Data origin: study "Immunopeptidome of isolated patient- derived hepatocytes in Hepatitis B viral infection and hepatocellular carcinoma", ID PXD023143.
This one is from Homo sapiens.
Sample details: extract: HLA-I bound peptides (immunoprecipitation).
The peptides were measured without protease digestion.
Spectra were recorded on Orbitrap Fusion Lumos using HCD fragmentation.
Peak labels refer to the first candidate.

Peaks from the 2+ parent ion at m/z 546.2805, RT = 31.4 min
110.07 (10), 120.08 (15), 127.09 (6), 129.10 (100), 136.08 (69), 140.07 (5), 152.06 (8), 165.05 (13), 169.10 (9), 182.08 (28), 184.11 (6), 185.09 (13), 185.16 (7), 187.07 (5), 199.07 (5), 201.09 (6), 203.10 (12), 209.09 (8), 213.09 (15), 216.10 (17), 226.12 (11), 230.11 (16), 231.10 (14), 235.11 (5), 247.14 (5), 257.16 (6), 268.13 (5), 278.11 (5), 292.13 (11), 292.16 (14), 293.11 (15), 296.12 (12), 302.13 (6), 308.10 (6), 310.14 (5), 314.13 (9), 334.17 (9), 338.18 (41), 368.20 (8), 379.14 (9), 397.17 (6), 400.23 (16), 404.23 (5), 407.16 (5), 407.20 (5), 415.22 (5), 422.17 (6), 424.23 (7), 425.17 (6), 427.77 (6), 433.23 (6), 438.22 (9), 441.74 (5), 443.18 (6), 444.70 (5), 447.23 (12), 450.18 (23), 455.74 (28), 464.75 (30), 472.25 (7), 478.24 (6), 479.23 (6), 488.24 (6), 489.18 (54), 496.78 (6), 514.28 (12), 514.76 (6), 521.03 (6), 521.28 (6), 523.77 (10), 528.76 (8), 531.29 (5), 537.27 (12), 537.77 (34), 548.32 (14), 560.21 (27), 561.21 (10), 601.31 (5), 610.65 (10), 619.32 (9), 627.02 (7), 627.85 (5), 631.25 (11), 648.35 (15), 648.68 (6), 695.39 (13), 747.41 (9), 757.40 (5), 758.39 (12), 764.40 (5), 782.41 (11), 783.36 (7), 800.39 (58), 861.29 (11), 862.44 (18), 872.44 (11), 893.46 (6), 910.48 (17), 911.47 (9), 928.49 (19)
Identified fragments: 182.08 y1 +Y, 310.14 y2 +Q, 397.17 y3 +S, 800.39 y6 +KQF, 928.49 y7 +K, 464.75 y7²⁺, 292.16 b2 +YK, 548.32 b4 +KQ, 695.39 b5 +F, 782.41 b6 +S, 910.48 b7 +Q, 455.74 b7²⁺, 292.13 y2-H2O, 293.11 y2-NH3, 783.36 y6-NH3, 911.47 y7-NH3, 531.29 b4-NH3, 764.40 b6-H2O, 893.46 b7-NH3, 447.23 b7-NH3²⁺, 537.27 precursor-H2O²⁺, 537.77 precursor-NH3²⁺, 404.23 int(KQF), 120.08 F immonium, 136.08 Y immonium
Candidates, best first:
  YKKQFSQY, probability 99%
Chemical formula: C52H74N12O14; Calculated mass: 1090.5447 Da; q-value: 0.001; From protein: Large ribosomal subunit protein uL18 (RPL5, P46777); Position in protein: 219-226; Species: Homo sapiens; Order not shown by the fragments: K3-Q4